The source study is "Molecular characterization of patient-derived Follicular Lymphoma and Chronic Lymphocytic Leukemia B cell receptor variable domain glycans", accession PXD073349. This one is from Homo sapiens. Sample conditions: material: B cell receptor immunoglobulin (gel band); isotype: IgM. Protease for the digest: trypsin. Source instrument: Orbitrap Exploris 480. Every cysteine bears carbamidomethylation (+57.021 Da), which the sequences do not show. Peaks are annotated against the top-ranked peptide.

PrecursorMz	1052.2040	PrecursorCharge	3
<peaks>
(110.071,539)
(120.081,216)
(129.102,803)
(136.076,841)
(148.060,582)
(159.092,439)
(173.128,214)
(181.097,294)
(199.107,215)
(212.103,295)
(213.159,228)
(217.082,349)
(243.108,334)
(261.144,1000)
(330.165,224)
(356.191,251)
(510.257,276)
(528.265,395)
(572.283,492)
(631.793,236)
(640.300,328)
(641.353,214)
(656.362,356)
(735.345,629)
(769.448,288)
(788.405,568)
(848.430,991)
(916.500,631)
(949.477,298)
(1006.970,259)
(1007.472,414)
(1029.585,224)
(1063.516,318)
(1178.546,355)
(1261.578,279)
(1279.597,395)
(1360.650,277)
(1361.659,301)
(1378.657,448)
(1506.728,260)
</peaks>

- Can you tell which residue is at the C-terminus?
  E, glutamate.

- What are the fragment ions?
  y(1)+ +E = 148.060; y(2)+ +I = 261.144; y(7)+ = 788.405; y(8)+ +K = 916.500; y(9)+ +L = 1029.585; b(5)+ = 572.283; b(6)+ +Y = 735.345; b(7)+ +I = 848.430; b(8)+ +T = 949.477; b(9)+ +N = 1063.516; b(10)+ +D = 1178.546; b(11)+ +T = 1279.597; b(11)++ = 640.300; b(12)+ +V = 1378.657; b(13)+ +Q = 1506.728; b(17)++ = 1006.970; b(11)-H2O+ = 1261.578; b(11)-NH3++ = 631.793; b(12)-H2O+ = 1360.650; int PT-H2O = 181.097; int PT = 199.107; int DT = 217.082; int NQ = 243.108; int LSE = 330.165; int NQL = 356.191; int PTLSE = 528.265; int PTLSEI = 641.353; imm(H) = 110.071; imm(Y) = 136.076; b(17)++ isotope = 1007.472; b(12)-H2O+ isotope = 1361.659

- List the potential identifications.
  IASHYYITNDTVQTYNQLLKPTLSEIE
Match probability: 99%

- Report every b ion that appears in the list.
  b5, b6, b7, b8, b9, b10, b11, b12, b13 and b17.